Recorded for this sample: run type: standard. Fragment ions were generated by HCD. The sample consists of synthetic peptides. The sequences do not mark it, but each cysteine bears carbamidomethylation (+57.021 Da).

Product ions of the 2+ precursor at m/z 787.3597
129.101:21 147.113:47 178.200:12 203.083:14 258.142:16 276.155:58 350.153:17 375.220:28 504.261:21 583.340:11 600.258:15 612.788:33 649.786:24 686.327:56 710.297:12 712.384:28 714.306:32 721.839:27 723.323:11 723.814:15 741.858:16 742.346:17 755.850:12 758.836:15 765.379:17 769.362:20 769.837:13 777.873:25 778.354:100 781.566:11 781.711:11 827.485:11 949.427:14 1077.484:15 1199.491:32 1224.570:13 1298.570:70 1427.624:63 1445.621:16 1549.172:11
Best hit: MAFFQCREEVEK
P(correct): 0.99
Modifications: only the fixed ones | Chemical formula: C68H104N18O21S2 | Theoretical neutral mass: 1572.7065 Da | Bonds covered: 9 of 11 | Precursor neutral mass: 1572.705 Da
Matched peaks:
- y1, 147.113
- y2, 276.155
- y3, 375.220
- y4, 504.261
- y7, 949.427
- y8, 1077.484
- y9, 1224.570
- y9 2+, 612.788
- y10 2+, 686.327
- y11 2+, 721.839
- b2, 203.083
- b3, 350.153
- b9, 1199.491
- b9 2+, 600.258
- b10, 1298.570
- b10 2+, 649.786
- b11, 1427.624
- b11 2+, 714.306
- y1-H2O, 129.101
- y2-H2O, 258.142
- p-H2O 2+, 778.354